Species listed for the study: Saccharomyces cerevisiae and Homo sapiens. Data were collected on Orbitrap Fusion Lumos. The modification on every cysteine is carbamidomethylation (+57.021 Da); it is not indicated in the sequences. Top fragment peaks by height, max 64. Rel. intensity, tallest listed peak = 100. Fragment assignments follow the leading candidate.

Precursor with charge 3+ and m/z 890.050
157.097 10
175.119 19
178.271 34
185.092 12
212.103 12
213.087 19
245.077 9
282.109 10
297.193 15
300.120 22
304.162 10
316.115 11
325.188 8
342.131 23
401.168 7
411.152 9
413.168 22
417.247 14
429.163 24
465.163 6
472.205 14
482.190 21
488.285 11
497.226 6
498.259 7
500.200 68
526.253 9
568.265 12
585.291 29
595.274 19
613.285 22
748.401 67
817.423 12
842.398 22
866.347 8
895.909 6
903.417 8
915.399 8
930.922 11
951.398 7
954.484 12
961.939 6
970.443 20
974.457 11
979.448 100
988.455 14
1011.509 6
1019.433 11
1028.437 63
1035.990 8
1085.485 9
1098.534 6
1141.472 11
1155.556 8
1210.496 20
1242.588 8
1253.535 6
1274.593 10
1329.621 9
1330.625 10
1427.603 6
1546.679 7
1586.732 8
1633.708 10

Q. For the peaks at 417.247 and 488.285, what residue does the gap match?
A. The peaks are 71.038 apart, matching alanine (A) with residue mass 71.037.

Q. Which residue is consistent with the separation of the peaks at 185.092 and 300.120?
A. The observed gap, 115.028, agrees with the residue mass of aspartate (D), 115.027.

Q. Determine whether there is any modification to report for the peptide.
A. Yes. Modification(s): phosphorylation on S20.

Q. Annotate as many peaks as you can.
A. 175.12: y1 | 304.16: y2 | 417.25: y3 | 488.29: y4 | 748.40: y6 | 915.40: y7 | 1253.54: y11 | 1427.60: y13 | 866.35: y16++ | 951.40: y18++ | 1028.44: y20++ | 185.09: b2 | 300.12: b3 | 429.16: b4 | 500.20: b5 | 613.29: b6 | 817.42: y7-H3PO4 | 954.48: y8-H3PO4 | 1011.51: y9-H3PO4 | 1098.53: y10-H3PO4 | 1155.56: y11-H3PO4 | 1242.59: y12-H3PO4 | 1329.62: y13-H3PO4 | 1546.68: y15-H3PO4 | 1633.71: y16-H3PO4 | 930.92: y19-H3PO4++ | 979.45: y20-H3PO4++ | 1019.43: y20-H2O++ | 1035.99: y21-H3PO4++ | 282.11: b3-H2O | 411.15: b4-H2O | 482.19: b5-H2O | 595.27: b6-H2O | 157.10: a2 | 401.17: a4 | 472.21: a5 | 585.29: a6 | 212.10: int(PGG) | 213.09: int(PD) | 245.08: int(DE) | 316.12: int(DEA) | 325.19: int(LPGG) | 342.13: int(PDE) | 413.17: int(PDEA) | 526.25: int(PDEAL) | 1330.63: y13-H3PO4 iso1

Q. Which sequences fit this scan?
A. SPDEALPGGLSGCSSGSGHS[Phospho]PYALER (prob. 99%)

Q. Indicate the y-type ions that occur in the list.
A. y1, y2, y3, y4, y6, y7, y11, y13, y16, y18 and y20.